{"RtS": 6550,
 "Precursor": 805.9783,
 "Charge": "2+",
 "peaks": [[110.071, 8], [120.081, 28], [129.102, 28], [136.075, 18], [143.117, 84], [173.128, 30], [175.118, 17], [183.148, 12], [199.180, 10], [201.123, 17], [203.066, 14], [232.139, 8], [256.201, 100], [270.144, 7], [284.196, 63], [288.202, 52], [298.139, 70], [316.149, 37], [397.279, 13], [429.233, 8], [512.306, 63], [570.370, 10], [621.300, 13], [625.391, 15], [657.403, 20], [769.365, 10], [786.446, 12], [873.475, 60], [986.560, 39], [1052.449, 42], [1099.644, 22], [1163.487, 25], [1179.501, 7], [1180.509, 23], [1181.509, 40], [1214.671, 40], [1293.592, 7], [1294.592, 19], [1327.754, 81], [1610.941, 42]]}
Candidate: [+57.0215]-IILDLISESPIKGR
Match probability: 65%
Precursor neutral mass: 1609.942 Da
Ions assigned: 143.117 -> a1 | 173.128 -> int IS-CO | 175.118 -> y1 | 201.123 -> int IS | 232.139 -> y2 | 256.201 -> a2 | 284.196 -> b2 | 397.279 -> b3 | 429.233 -> int DLIS | 512.306 -> b4 | 570.370 -> y5 | 625.391 -> b5 | 657.403 -> y6 | 786.446 -> y7 | 873.475 -> y8 | 986.560 -> y9 | 1099.644 -> y10 | 1214.671 -> y11 | 1327.754 -> y12 | 1610.941 -> parent

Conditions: Sample organism: Homo sapiens. Recorded for this sample: strain: LN308 glioblastoma cell line; material: conditioned medium (secretome); medium: serum-free DMEM; extract: ethanol-precipitated proteins, tryptic digest. The protein sample was treated with trypsin for digestion. MS used: Q Exactive.